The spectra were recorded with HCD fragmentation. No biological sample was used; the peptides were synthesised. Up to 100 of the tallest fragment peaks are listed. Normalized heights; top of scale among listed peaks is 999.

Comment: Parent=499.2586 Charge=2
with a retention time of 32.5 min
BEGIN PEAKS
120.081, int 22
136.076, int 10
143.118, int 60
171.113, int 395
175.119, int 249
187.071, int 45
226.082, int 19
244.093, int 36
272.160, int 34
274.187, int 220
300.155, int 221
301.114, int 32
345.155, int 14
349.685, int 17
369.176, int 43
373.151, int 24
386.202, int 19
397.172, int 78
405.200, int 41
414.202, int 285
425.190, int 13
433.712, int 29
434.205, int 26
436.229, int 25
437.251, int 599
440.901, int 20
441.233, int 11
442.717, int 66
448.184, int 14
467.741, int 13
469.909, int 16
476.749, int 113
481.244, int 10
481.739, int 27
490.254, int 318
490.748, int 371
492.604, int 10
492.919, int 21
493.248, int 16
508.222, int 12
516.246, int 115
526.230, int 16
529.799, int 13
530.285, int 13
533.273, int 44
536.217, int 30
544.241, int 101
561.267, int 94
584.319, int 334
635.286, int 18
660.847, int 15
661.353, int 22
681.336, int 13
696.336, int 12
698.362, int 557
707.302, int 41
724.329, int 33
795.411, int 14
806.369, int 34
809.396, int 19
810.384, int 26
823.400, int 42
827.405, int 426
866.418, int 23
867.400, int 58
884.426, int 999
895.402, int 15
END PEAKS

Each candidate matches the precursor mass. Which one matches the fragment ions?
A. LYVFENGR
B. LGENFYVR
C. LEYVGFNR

(B)

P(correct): 99%
Marked peaks: 120.081 imm F; 136.076 imm Y; 143.118 a2; 171.113 b2; 175.119 y1; 187.071 internal GE; 226.082 internal EN-H2O; 244.093 internal EN; 272.160 a3; 274.187 y2; 300.155 b3; 301.114 internal GEN; 349.685 y5++; 386.202 a4; 397.172 b4-NH3; 405.200 y6-H2O++; 414.202 b4; 433.712 y7-H2O++; 434.205 y7-NH3++; 437.251 y3; 442.717 y7++; 448.184 internal GENF; 490.254 precursor-H2O++; 490.748 precursor-NH3++; 533.273 a5; 544.241 b5-NH3; 561.267 b5; 584.319 y4; 681.336 y5-NH3; 696.336 a6; 698.362 y5; 707.302 b6-NH3; 724.329 b6; 806.369 b7-NH3; 809.396 y6-H2O; 810.384 y6-NH3; 823.400 b7; 827.405 y6; 866.418 y7-H2O; 867.400 y7-NH3; 884.426 y7